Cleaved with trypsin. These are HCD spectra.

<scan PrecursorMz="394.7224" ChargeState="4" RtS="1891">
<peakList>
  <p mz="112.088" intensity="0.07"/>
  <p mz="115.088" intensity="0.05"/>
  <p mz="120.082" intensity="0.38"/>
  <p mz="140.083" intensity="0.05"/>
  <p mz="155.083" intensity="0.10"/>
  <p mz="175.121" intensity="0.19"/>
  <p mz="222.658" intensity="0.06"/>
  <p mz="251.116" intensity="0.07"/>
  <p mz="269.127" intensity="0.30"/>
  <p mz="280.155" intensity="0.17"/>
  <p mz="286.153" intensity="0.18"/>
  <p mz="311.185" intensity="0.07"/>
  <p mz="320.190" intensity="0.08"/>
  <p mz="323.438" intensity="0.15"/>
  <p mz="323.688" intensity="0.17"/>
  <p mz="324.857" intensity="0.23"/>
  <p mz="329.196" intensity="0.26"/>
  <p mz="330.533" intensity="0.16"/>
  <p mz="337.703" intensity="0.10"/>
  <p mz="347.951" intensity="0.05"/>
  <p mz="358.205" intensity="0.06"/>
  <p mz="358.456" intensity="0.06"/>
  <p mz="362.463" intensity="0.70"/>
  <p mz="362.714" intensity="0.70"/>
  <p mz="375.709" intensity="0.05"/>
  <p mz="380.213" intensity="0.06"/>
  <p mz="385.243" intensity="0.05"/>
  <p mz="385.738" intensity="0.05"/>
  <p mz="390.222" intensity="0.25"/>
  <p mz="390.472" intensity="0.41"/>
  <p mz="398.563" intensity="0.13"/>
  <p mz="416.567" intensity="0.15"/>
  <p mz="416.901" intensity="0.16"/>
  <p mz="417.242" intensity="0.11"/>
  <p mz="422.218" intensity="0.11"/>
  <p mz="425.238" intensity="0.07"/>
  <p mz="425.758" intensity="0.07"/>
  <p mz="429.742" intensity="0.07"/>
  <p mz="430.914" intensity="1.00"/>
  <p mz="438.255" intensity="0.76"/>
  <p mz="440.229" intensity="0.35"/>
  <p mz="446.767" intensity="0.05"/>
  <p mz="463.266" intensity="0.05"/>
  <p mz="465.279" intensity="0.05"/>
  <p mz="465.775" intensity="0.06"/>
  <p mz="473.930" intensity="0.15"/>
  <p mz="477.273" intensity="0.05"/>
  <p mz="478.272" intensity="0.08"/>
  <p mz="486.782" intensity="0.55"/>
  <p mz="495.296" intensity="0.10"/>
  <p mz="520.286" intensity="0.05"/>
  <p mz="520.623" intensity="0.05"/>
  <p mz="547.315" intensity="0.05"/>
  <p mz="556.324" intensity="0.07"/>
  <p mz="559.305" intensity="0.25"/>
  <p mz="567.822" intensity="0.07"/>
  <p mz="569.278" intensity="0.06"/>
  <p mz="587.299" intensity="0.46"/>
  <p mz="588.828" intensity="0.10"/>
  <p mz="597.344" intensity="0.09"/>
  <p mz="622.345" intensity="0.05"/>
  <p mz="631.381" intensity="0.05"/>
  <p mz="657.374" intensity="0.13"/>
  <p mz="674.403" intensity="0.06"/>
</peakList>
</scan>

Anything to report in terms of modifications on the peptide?
No modification to report.

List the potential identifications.
  ERPGFPPRGPRPGR (high)

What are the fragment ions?
y1 (175.12), y3 (329.20), y6^2+ (320.19), y8^2+ (446.77), y9^2+ (495.30), y9^3+ (330.53), y11^2+ (597.34), y11^3+ (398.56), y12^3+ (430.91), y12^4+ (323.44), y13^4+ (362.46), b2 (286.15), b4 (440.23), b5 (587.30), b11^3+ (416.57), y3-18 (311.19), y6-17 (622.35), y8-17^2+ (438.26), y9-17^2+ (486.78), y11-17^2+ (588.83), b2-17 (269.13), b4-18 (422.22), a5 (559.31), prec-18^4+ (390.22), prec-17^4+ (390.47), PG internal (155.08), immonium R-17 (112.09), immonium F (120.08), y12^4+ isotope (323.69), y13^4+ isotope (362.71), b11^3+ isotope (416.90)